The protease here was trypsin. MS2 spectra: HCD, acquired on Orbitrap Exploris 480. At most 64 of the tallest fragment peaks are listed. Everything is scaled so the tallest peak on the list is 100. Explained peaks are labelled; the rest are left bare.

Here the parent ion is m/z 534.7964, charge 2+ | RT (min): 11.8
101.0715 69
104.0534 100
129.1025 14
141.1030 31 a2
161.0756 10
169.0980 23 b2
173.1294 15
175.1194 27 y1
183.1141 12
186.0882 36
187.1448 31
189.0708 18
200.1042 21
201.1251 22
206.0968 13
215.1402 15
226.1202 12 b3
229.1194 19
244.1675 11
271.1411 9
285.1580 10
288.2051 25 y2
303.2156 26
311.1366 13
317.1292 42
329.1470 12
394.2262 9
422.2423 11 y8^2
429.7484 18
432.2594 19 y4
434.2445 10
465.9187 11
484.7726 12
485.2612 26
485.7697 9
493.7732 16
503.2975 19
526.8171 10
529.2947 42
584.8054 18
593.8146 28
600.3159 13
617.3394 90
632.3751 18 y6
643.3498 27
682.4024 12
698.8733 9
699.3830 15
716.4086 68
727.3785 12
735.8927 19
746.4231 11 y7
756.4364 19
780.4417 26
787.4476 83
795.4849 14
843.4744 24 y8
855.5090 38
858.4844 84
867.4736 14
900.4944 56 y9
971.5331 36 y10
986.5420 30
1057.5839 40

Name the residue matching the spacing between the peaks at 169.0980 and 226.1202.
gap=57.0222; residue=glycine (G); residue mass=57.0215

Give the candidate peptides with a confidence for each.
- PAGPNVTSGIR (secure)

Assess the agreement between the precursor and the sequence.
The calculated m/z equals 534.7935; accordingly, the error equals +5.5 ppm.

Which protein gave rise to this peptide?
Serine hydroxymethyltransferase (glyA, A0A8S0W6D0), residues 351 to 361.